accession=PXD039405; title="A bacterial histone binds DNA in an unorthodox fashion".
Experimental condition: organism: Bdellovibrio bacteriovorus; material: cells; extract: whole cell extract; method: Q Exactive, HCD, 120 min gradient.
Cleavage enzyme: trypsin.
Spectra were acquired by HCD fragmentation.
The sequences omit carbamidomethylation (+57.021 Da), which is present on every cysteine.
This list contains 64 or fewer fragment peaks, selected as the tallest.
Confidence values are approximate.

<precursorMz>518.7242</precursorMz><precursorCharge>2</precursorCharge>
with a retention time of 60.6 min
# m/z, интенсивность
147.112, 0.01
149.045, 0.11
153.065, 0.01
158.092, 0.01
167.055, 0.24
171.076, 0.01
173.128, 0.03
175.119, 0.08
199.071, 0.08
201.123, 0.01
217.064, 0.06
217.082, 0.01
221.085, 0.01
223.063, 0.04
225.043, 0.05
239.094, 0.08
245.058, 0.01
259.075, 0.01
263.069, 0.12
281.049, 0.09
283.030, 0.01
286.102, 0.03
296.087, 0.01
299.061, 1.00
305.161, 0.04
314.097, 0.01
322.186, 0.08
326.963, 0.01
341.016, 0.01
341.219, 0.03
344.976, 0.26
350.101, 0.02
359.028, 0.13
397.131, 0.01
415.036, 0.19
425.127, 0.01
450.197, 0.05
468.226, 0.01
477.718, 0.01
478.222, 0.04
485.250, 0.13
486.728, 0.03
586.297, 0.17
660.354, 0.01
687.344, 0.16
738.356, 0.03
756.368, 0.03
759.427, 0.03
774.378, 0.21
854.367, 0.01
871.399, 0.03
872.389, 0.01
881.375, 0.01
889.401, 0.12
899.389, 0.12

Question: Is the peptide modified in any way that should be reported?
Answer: Yes, it is modified: oxidation on M1.

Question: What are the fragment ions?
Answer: 175.119 y(1) +R; 322.186 y(2) +F; 485.250 y(3) +Y; 586.297 y(4) +T; 687.344 y(5) +T; 774.378 y(6) +S; 889.401 y(7) +D; 263.069 b(2) +M(+15.99)D; 350.101 b(3) +S; 158.092 y(1)-NH3; 305.161 y(2)-NH3; 468.226 y(3)-NH3; 756.368 y(6)-H2O; 871.399 y(7)-H2O; 199.071 b(2)-CH4SO; 245.058 b(2)-H2O; 286.102 b(3)-CH4SO

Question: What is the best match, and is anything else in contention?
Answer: M(+15.99)DSTTYFR (99%)

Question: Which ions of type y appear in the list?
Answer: y1, y2, y3, y4, y5, y6 and y7.